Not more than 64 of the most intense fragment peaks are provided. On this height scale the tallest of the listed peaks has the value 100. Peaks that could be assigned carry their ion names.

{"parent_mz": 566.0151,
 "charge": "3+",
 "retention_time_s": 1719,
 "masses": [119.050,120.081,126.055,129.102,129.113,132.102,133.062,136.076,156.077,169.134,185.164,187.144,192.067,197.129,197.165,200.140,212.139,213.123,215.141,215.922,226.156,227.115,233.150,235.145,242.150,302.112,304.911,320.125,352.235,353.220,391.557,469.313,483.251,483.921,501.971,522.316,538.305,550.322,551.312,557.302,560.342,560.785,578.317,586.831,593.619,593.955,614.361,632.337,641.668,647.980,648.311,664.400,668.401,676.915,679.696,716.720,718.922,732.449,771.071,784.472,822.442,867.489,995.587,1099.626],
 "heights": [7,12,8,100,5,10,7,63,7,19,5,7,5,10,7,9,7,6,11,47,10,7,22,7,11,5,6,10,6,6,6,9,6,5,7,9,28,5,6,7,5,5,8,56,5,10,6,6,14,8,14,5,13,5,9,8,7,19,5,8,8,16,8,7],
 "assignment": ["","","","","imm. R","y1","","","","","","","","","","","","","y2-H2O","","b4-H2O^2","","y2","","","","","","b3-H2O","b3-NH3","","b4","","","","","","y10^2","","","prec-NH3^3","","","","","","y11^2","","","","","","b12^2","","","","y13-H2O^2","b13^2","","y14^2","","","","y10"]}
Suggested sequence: KLQVKGPVRMPTKTL [high, 90%]
Elemental formula: C76H138N22O19S; Precursor mass error: +0.3 ppm; Explained intensity: 19%; Backbone bonds with an ion: 6 of 14; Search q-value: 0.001; Species: Hermetia illucens; Precursor neutral mass: 1695.023 Da

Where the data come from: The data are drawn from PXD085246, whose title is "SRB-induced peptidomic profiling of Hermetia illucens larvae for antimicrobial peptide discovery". The sample material stems from Hermetia illucens. The study looks for antimicrobial peptides that black soldier fly larvae make when challenged with the sulfate-reducing bacterium Desulfovibrio vulgaris. Fifth-instar larvae injected with D. vulgaris were compared with untreated control larvae by peptidomics, and upregulated peptides were screened as antimicrobial candidates. Sample details: material: whole larvae; time: fifth-instar larvae, 24 h after challenge; treatment: untreated control; extract: 8 M urea lysate, ultrafiltration filtrate (peptides). The workflow contained no protease digestion step. The instrument in this experiment was Q Exactive HF-X; ions were fragmented by HCD.